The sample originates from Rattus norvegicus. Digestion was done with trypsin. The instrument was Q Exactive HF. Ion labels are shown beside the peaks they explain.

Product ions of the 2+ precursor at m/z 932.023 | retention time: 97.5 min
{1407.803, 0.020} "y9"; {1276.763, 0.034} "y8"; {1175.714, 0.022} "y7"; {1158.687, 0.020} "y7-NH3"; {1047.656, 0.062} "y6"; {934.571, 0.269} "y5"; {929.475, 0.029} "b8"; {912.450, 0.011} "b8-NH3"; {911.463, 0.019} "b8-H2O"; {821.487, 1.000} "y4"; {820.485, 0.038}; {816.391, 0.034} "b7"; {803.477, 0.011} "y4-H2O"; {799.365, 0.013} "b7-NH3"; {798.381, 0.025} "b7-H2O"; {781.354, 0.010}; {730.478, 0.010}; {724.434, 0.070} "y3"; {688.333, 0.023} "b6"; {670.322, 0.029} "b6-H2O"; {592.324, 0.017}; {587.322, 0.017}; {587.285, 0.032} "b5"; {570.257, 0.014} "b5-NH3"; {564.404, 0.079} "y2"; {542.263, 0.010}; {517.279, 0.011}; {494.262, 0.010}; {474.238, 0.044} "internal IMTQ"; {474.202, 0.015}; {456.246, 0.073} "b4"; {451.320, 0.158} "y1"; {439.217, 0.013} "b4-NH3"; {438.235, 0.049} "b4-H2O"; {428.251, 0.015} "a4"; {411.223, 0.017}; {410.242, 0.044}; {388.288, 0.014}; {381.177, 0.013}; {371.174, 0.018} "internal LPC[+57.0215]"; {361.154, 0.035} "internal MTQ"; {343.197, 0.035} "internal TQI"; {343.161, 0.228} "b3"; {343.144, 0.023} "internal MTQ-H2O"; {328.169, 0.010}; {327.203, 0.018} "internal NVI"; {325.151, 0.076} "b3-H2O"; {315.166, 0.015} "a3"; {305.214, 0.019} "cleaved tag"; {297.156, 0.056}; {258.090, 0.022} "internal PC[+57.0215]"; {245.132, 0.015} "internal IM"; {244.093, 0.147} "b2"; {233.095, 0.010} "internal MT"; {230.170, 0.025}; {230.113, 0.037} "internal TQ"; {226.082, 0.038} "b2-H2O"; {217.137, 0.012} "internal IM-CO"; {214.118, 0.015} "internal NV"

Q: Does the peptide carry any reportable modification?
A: Yes, namely carbamidomethylation on C11 and a TMTpro tag on K13.

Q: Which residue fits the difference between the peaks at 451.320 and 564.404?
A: A gap of 113.084 fits leucine or isoleucine (L/I), residue mass 113.084.

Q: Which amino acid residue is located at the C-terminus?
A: K, lysine.

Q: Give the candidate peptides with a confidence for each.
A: ENVIMTQILPC[+57.0215]IK[+304.2071] (prob. 0.99)

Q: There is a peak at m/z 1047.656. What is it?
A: At m/z 1047.656: y6, corresponding to the last 6 residues (ILPCIK), charge 1+.

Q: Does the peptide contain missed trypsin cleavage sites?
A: No, none.

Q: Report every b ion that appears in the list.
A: b2, b3, b4, b5, b6, b7 and b8.